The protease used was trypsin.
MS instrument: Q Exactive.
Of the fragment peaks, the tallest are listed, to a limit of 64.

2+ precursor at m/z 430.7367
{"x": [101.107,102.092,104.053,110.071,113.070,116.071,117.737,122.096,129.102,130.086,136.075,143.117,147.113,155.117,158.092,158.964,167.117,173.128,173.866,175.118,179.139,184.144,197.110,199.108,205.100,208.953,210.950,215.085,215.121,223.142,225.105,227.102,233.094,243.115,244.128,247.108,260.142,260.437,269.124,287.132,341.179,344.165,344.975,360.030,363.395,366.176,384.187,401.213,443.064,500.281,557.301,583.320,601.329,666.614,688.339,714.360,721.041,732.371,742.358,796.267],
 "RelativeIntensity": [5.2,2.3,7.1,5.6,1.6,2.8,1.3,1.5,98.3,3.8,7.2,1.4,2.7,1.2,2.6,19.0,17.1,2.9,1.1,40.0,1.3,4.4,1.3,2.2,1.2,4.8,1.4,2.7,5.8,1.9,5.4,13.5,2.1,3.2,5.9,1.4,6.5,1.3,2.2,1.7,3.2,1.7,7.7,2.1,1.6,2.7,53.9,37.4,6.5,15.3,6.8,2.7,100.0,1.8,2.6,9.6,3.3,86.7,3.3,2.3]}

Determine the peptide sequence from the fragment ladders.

A precursor at m/z 430.7367 with charge 2+ means a neutral mass of 859.459 Da.

y ladder as read from the C-terminus, with water plus a proton (19.018) as the base:
y1 175.118: +156.100 = R
y3 401.213: +226.095 = perhaps E + P (order unknown)
y4 500.281: +99.068 = V
y5 601.329: +101.048 = T
y6 732.371: +131.042 = M
Mass difference, last y ion to MH+: 128.10 = K

Putting the steps together: KMTV[226.095 Da]R. This is not a full sequence.

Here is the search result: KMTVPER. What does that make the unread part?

226.095 = PE (calculated 226.095)
Peptide mass: 859.459 Da (calculated).

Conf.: firm, 99%
Annotated peaks:
y1 175.12
y3 401.21
y4 500.28
y5 601.33
y6 732.37
b2 260.14
y1-NH3 158.09
y2-NH3 287.13
y3-NH3 384.19
y5-H2O 583.32
y6-H2O 714.36
b2-NH3 243.12
b3-NH3 344.17
a1 101.11
internal-PE-CO 199.11
internal-MT-CO 205.10
internal-MT-H2O 215.09
internal-PE 227.10
internal-MT 233.09
imm M 104.05